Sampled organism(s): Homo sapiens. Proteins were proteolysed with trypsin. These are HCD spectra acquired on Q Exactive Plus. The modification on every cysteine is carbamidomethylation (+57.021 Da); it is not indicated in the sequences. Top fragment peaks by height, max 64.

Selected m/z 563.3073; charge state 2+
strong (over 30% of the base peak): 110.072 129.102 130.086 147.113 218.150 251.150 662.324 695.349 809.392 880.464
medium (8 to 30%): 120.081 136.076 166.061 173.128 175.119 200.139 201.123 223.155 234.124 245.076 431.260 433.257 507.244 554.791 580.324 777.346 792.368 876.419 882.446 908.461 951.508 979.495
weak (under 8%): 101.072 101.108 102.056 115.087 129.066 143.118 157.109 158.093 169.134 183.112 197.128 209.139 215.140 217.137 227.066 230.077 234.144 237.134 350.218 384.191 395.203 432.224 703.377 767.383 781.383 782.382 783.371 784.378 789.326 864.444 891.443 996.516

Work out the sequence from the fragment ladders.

Neutral mass 1124.600 Da (precursor m/z 563.3073, 2+).

We read the y series from the C-terminus, starting from water plus a proton (19.018):
y1 147.113: +128.095 = K
y2 218.150: +71.037 = A
y4 431.260: +213.110 = a gap (could be G + R, or N + V, in either order)
Beyond the last y ion, up to the whole peptide (MH+): 694.35 = an unassigned stretch

b ladder, starting at 1.007 for a proton, read from the N-terminus:
b? 433.257: +432.250 = an unassigned stretch
b? 580.324: +147.067 = F
b? 695.349: +115.025 = D
b? 809.392: +114.043 = N
b? 908.461: +99.069 = V
b? 979.495: +71.034 = A
Final b -> MH+ less water: 128.10 = K

Result: {432.250}FDNVAK, incomplete where a mass is shown.

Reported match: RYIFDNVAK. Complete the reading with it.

Gap 432.250 -> RYI (432.249)
Its calculated mass is 1124.598 Da, and the precursor gives 1124.600.

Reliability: firm
Assignments: K immonium (101.108); F immonium (120.081); y1-H2O (129.102); y1-NH3 (130.086); Y immonium (136.076); y1 (147.113); y2-H2O (200.139); y2-NH3 (201.123); y2 (218.150); internal DN (230.077); y4 (431.260); b3 (433.257); precursor-NH3 2+ (554.791); b4 (580.324); b5 (695.349); b6-NH3 (792.368); b6 (809.392); a7 (880.464); b7 (908.461); a8 (951.508); b8 (979.495)
Probable second peptide in the scan: LHVDPENFR, 2+, precursor 563.79. Ions: y1 (175.119); b2 (251.150); b3 (350.218); y5 (662.324); y6 (777.346); y7 (876.419)